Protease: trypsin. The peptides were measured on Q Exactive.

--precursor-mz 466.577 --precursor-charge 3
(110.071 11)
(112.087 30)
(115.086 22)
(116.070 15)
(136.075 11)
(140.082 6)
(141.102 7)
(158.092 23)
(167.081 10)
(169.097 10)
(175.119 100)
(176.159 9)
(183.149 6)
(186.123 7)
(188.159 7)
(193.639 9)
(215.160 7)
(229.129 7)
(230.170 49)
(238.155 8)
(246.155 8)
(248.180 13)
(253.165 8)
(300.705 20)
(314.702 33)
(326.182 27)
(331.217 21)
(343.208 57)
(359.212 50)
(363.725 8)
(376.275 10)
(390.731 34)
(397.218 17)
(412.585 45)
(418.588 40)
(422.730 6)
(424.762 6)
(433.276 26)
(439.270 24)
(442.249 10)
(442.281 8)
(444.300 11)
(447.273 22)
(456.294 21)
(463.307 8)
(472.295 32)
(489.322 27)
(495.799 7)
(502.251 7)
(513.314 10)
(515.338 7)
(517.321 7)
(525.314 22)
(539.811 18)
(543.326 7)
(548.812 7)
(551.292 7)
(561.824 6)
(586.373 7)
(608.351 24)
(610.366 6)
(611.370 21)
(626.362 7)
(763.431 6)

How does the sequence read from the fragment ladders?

The 3+ precursor at m/z 466.577 corresponds to a neutral mass of 1396.709 Da.

y series, C-terminal end first, starting from the mass of water plus a proton (19.018):
y1 175.119: +156.101 = R
y2 246.155: +71.036 = A
y3 343.208: +97.053 = P
y4 456.294: +113.086 = L/I
Between the last y ion and the whole peptide (MH+): 941.42 = a gap, left open

b-ion series, N-terminus onward, starting at 1.007 (a proton):
b1 359.212: +358.205 = E with the terminal +229.16
b2 472.295: +113.083 = L/I

Between the cleavages of b 472.295 and y 456.294, by the precursor mass: 470.13 = a gap, left open

These steps get as far as [+229.1629]-EL[470.13]LPAR, leaving the gaps open. Leu and Ile weigh the same, so both are written L.

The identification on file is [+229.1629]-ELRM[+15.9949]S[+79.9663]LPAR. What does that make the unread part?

470.13 = RM[+15.9949]S[+79.9663] (calculated 470.135)
Total: 1396.710 Da calculated, 1396.709 Da from the precursor.

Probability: 99%
Interpreted peaks:
175.119 y1 +R
246.155 y2 +A
343.208 y3 +P
456.294 y4 +L
359.212 b1 +[+229.1629]-E
472.295 b2 +L
314.702 b3^2 +R
158.092 y1-17
229.129 y2-17
326.182 y3-17
525.314 y5-98
611.370 b3-17
422.730 b5-98^2
331.217 a1
444.300 a2
141.102 int. PA-28
169.097 int. PA
112.087 imm. R-17
230.170 whole tag